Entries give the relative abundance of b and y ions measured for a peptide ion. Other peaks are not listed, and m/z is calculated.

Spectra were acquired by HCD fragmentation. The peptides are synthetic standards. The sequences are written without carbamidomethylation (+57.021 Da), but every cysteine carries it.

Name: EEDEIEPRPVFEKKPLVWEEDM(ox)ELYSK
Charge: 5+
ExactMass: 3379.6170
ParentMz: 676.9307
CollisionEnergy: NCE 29
mz: [1159.482, 1111.578, 1030.440, 922.467, 901.397, 879.452, 865.759, 786.370, 784.402, 729.694, 639.335, 576.293, 548.251, 515.724, 510.292, 451.202, 397.208, 393.689, 374.119, 259.092, 234.145, 199.108, 147.113]
intensity: [15, 8, 37, 16, 51, 18, 11, 33, 10, 6, 64, 5, 4, 8, 57, 25, 100, 23, 9, 24, 86, 4, 40]
ann: ["y9", "b18(2+)", "y8", "y22(3+)", "y7", "y21(3+)", "b21(3+)", "y6", "b19(3+)", "y17(3+)", "y5", "b14(3+)", "b9(2+)", "y8(2+)", "y4", "y7(2+)", "y3", "y6(2+)", "b3", "b2", "y2", "y3(2+)", "y1"]

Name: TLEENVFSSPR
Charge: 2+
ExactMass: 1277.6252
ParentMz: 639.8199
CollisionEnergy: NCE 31
mz: [1064.501, 935.458, 806.416, 692.373, 686.336, 593.304, 587.267, 473.224, 446.236, 359.204, 344.182, 297.156, 272.172, 215.139, 175.119]
intensity: [74, 41, 45, 31, 10, 100, 5, 8, 34, 18, 16, 4, 14, 67, 18]
ann: ["y9", "y8", "y7", "y6", "b6", "y5", "b5", "b4", "y4", "y3", "b3", "y5(2+)", "y2", "b2", "y1"]

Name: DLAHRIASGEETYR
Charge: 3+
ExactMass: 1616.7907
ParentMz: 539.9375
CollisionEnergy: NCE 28
mz: [1050.533, 1025.490, 921.490, 912.406, 864.469, 841.369, 777.437, 754.337, 751.889, 722.347, 706.399, 697.315, 695.347, 659.829, 640.815, 593.315, 591.299, 590.291, 568.273, 525.770, 461.249, 456.707, 439.230, 437.214, 432.738, 421.188, 389.222, 377.672, 353.703, 349.161, 338.182, 300.155, 297.161, 284.640, 229.118, 220.119, 175.119]
intensity: [1, 1, 1, 5, 1, 11, 2, 6, 1, 1, 2, 3, 100, 54, 2, 3, 17, 4, 9, 7, 3, 1, 7, 3, 6, 2, 15, 1, 8, 1, 2, 3, 6, 1, 24, 1, 4]
ann: ["b10", "y9", "b9", "y8", "b8", "y7", "b7", "y6", "y13(2+)", "b13(2+)", "b6", "y5", "y12(2+)", "y11(2+)", "b12(2+)", "b5", "y10(2+)", "b11(2+)", "y4", "b10(2+)", "b9(2+)", "y8(2+)", "y3", "b4", "b8(2+)", "y7(2+)", "b7(2+)", "y6(2+)", "b6(2+)", "y5(2+)", "y2", "b3", "b5(2+)", "y4(2+)", "b2", "y3(2+)", "y1"]

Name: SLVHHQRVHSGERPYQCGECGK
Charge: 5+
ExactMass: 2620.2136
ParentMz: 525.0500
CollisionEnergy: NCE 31
mz: [774.684, 764.319, 753.359, 728.997, 720.803, 710.260, 691.338, 683.311, 640.625, 637.994, 595.308, 574.310, 555.568, 550.229, 547.802, 493.208, 437.251, 429.738, 365.537, 364.165, 355.633, 300.192, 275.618, 204.134, 201.123, 147.113]
intensity: [5, 15, 11, 100, 9, 31, 10, 27, 4, 68, 35, 3, 3, 56, 13, 17, 5, 5, 3, 41, 10, 2, 3, 16, 45, 10]
ann: ["y19(3+)", "y13(2+)", "b19(3+)", "y18(3+)", "y12(2+)", "y6", "b17(3+)", "y17(3+)", "y16(3+)", "b16(3+)", "b15(3+)", "b5", "y14(3+)", "y5", "b9(2+)", "y4", "b4", "b7(2+)", "b9(3+)", "y3", "y6(2+)", "b3", "y5(2+)", "y2", "b2", "y1"]

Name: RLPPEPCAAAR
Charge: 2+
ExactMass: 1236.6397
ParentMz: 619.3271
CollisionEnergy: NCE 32
mz: [1081.546, 1063.535, 992.498, 968.462, 921.461, 871.409, 850.424, 774.356, 645.314, 593.341, 532.271, 496.753, 484.735, 461.234, 436.208, 425.716, 388.230, 317.193, 270.192, 246.156, 175.119]
intensity: [39, 19, 13, 100, 7, 17, 7, 3, 63, 57, 3, 8, 62, 7, 3, 4, 3, 2, 38, 3, 42]
ann: ["y10", "b10", "b9", "y9", "b8", "y8", "b7", "y7", "y6", "b5", "b10(2+)", "b9(2+)", "y9(2+)", "b8(2+)", "y8(2+)", "b7(2+)", "y4", "y3", "b2", "y2", "y1"]

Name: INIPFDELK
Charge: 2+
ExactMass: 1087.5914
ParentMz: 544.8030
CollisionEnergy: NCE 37
mz: [975.515, 861.472, 829.409, 748.388, 651.335, 504.266, 431.239, 389.239, 374.697, 341.218, 260.197, 228.134, 147.113]
intensity: [3, 8, 1, 62, 11, 12, 1, 6, 6, 2, 9, 100, 5]
ann: ["y8", "y7", "b7", "y6", "y5", "y4", "y7(2+)", "y3", "y6(2+)", "b3", "y2", "b2", "y1"]